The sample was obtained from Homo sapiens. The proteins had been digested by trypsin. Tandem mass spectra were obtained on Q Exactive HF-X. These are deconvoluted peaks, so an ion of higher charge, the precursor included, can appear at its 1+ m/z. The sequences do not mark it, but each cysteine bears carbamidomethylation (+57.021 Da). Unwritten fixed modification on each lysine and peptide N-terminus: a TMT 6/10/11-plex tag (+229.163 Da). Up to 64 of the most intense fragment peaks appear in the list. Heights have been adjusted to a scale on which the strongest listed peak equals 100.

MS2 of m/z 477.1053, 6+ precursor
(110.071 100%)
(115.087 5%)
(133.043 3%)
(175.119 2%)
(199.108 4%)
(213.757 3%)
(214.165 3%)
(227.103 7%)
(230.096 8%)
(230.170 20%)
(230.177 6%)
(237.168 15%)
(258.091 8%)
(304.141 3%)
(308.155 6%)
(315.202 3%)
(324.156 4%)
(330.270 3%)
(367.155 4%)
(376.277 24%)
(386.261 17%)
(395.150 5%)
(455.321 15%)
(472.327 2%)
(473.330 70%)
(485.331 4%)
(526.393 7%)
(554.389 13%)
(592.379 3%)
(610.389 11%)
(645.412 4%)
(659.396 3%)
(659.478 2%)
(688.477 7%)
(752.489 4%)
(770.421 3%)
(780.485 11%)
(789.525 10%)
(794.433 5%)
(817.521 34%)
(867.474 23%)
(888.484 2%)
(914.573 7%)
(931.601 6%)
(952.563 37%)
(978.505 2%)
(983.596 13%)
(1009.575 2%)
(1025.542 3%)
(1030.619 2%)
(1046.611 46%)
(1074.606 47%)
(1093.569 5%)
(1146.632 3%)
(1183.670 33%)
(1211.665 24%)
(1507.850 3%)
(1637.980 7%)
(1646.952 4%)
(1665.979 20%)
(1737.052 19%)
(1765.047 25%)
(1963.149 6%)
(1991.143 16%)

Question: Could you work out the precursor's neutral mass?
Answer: 2856.588 Da, where the mass equals 6 times (m/z − 1.00728).

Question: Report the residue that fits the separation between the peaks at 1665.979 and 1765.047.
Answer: The residue mass of valine (V) is 99.068, which matches the gap of 99.068.

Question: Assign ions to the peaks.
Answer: 110.07 H immonium; 133.04 C(cam) immonium; 199.11 EP-CO internal; 227.10 EP internal; 230.10 PC-CO internal; 230.17 intact tag; 237.17 y(2) 2+; 258.09 PC internal; 324.16 PEP internal; 376.28 y(1); 395.15 PCH internal; 455.32 y(2)-H2O; 473.33 y(2); 554.39 PKV internal; 592.38 y(3)-H2O; 610.39 y(3); 688.48 b(2); 770.42 y(4); 780.49 PKVPE internal; 789.53 a(3); 817.52 b(3); 867.47 y(5); 914.57 b(4); 978.51 y(6)-H2O; 1046.61 a(5); 1074.61 b(5); 1093.57 y(7); 1183.67 a(6); 1211.67 b(6); 1637.98 a(8); 1646.95 y(10); 1665.98 b(8); 1737.05 a(9); 1765.05 b(9); 1963.15 a(11); 1991.14 b(11)

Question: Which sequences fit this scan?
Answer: TKEPCHPKVPEPCHPK
Probability: 99%